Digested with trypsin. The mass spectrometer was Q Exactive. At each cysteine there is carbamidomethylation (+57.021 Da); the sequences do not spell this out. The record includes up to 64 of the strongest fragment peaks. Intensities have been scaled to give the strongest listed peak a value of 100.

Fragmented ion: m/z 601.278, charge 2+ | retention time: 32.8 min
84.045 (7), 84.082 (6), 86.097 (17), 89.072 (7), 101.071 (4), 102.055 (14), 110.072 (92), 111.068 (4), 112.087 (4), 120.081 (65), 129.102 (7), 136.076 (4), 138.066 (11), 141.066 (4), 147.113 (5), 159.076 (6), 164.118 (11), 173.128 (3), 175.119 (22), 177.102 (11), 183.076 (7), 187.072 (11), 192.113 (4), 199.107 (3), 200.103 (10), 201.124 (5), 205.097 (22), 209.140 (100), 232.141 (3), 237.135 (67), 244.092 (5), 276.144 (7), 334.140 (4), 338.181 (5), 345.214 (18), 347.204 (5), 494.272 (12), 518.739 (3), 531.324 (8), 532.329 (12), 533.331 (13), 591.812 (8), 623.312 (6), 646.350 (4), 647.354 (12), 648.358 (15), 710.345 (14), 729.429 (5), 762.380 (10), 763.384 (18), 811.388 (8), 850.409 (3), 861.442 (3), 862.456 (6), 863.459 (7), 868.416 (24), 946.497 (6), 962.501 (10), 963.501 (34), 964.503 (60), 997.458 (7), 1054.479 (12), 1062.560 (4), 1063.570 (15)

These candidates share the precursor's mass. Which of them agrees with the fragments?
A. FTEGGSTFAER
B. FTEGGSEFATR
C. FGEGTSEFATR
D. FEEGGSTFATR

The peptide is FGEGTSEFATR (C). Ion types: b and y; matched: 4 for A, 6 for B, 11 for C and 4 for D.

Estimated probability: 0.99
Marked peaks:
84.045 → imm. E-H2O
102.055 → imm. E
112.087 → imm. R-NH3
120.081 → imm. F
175.119 → y1
177.102 → a2
205.097 → b2
244.092 → int(GEG)
334.140 → b3
347.204 → y3
494.272 → y4
518.739 → y10-H2O²⁺
623.312 → y5
710.345 → y6
811.388 → y7
850.409 → y8-H2O
868.416 → y8
997.458 → y9
1054.479 → y10